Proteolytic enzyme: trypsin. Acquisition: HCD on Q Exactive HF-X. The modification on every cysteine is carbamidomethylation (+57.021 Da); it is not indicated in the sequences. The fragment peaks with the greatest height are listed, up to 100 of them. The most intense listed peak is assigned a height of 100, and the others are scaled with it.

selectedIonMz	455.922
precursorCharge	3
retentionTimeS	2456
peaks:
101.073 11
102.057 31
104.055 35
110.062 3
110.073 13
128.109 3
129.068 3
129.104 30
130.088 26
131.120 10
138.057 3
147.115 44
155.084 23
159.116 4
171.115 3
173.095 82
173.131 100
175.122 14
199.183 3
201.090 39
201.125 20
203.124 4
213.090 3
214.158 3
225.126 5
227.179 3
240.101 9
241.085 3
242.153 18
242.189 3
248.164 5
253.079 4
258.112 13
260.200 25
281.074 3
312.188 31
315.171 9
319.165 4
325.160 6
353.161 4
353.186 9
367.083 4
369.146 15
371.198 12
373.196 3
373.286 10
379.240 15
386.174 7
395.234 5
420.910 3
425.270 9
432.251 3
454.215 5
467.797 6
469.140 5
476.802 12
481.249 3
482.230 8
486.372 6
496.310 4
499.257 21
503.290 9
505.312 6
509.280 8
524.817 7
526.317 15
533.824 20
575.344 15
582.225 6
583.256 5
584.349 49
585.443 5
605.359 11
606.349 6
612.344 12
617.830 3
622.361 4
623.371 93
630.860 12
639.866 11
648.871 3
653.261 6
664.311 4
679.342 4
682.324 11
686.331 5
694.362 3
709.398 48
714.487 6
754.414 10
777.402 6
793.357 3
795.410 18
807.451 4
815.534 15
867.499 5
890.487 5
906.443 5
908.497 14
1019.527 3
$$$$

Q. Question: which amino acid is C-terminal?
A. R, that is, arginine.

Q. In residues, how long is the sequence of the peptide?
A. It contains 11 residues.

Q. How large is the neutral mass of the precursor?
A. The expression (m/z − 1.00728) × 3 evaluates to 1364.744 Da.

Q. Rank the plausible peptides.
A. IQEQLMPTIHR (prob. 99%)

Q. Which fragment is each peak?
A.
101.073 → imm(Q)
102.057 → imm(E)
104.055 → imm(M)
110.073 → imm(H)
175.122 → y1
214.158 → a2
225.126 → b2-17
242.153 → b2
312.188 → y5^2+
353.186 → b3-18
371.198 → b3
373.196 → int QLM
386.174 → int QEQ
425.270 → y3
481.249 → b4-18
482.230 → b4-17
499.257 → b4
526.317 → y4
584.349 → a5
605.359 → y5-18
606.349 → y5-17
612.344 → b5
617.830 → y10-18^2+
623.371 → y5
754.414 → y6
867.499 → y7
Probably co-isolated: AETGGHTEVLLLK, 3+, precursor 456.60. Ions: y1 147.115, b2 201.090, y2 260.200, y3 373.286, y4 486.372, y5 585.443, y6 714.487, y7 815.534